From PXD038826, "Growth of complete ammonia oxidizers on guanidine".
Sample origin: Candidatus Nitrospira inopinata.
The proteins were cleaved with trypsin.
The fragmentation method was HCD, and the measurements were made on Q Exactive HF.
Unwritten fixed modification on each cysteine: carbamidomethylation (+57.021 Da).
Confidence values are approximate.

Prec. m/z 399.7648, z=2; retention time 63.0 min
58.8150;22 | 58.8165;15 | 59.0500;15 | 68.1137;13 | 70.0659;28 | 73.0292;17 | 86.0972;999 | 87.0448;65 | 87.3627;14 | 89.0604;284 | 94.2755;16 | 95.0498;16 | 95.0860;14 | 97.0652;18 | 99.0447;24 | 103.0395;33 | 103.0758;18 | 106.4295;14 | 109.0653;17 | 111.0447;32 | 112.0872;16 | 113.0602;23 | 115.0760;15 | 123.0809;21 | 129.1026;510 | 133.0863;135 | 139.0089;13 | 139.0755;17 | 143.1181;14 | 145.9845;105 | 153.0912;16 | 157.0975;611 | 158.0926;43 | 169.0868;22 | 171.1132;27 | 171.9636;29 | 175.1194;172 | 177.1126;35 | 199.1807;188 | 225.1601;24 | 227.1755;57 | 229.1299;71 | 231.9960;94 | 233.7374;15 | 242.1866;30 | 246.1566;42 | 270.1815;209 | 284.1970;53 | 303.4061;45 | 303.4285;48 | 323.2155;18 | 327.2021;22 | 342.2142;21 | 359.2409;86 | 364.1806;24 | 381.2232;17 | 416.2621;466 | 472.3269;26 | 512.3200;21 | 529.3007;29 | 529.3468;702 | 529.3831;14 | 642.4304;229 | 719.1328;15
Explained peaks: 175.1194 y1+, 246.1566 y2+, 359.2409 y3+, 472.3269 y4+, 529.3468 y5+, 642.4304 y6+, 157.0975 b1+, 270.1815 b2+, 327.2021 b3+, 158.0926 y1-NH3+, 229.1299 y2-NH3+, 342.2142 y3-NH3+, 512.3200 y5-NH3+, 129.1026 a1+, 242.1866 a2+, 143.1181 int LG-CO, 171.1132 int LG, 199.1807 int LL-CO, 227.1755 int LL, 284.1970 int LGL, 86.0972 L/I immonium, 112.0872 R-NH3 immonium
Ranked matches: {"(+43.01)-LLGLLAR": "fairly high, 85%"}
Elemental formula: C36H67N11O9 | Mass error: +3.4 ppm | Neutral mass: 797.515 Da | Residues whose order the peaks leave open: none